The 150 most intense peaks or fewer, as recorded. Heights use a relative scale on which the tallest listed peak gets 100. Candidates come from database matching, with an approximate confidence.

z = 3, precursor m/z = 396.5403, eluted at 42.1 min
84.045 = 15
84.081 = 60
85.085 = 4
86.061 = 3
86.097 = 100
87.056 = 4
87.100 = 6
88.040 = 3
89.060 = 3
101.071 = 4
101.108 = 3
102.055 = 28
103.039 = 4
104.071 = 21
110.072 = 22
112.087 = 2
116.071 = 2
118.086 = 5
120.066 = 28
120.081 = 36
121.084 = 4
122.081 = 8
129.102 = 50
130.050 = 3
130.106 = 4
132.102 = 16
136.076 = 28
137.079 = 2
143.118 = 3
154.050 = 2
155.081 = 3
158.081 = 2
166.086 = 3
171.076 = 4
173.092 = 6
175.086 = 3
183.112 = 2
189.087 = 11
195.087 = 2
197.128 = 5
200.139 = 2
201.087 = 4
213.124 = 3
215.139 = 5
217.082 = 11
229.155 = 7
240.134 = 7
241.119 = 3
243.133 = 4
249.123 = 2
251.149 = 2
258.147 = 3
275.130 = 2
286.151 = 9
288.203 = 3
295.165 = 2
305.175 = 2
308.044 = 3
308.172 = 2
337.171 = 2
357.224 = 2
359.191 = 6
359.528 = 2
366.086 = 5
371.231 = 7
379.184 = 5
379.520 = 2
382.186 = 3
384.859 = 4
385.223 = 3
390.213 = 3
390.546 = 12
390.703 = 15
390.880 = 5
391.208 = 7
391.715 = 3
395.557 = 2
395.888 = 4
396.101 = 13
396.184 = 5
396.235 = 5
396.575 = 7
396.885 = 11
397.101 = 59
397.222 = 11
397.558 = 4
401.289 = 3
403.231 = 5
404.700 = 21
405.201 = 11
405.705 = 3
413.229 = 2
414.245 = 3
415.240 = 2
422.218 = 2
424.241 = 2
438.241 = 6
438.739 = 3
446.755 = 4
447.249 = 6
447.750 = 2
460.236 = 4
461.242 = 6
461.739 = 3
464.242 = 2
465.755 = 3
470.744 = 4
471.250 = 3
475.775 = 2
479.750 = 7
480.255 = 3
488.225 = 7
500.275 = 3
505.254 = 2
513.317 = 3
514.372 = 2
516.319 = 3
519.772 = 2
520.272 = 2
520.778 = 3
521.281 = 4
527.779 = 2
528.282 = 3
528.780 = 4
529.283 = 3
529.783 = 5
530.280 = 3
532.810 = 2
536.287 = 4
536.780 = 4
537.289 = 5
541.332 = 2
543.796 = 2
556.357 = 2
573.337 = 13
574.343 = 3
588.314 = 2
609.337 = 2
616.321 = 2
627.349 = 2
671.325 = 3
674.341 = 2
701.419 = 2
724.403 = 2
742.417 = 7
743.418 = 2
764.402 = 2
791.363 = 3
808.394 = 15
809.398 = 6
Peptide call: KEIENGHIFT 99%
Calculated monoisotopic mass: 1186.5982 Da | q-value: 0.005 | Protein match: Cullin-3 (CUL3, Q13618) | Protein positions: 651-660 | Precursor neutral mass: 1186.599 Da | Order not fixed by the main ion series: K1-E2, N5-G6
Assigned peaks:
y1 120.07
b2 258.15
b3 371.23
b4 500.28
b6 671.33
b7 808.39
b7^2 404.70
b8^2 461.24
y1-H2O 102.06
y2-H2O 249.12
b2-H2O 240.13
b2-NH3 241.12
b7-NH3 791.36
a1 101.11
int GHI 308.17
int NGHI 422.22
imm. E-H2O 84.05
imm. K-NH3 84.08
imm. L/I 86.10
imm. N 87.06
imm. H 110.07
imm. F 120.08
imm. K-NH3 isotope 85.09
imm. L/I isotope 87.10
imm. F isotope 121.08
b7^2 isotope 405.20
b7^2 2nd isotope 405.71
b8^2 isotope 461.74
b7 isotope 809.40

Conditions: Source organism: Homo sapiens. Sample conditions: strain: HMy2.C1R transfected with HLA-B*40:02; material: B lymphoblastoid cells; extract: HLA class I-bound peptides (W6/32 immunoaffinity, acid elution). Digestion protocol: none (no protease). Data were collected with HCD fragmentation on Q Exactive.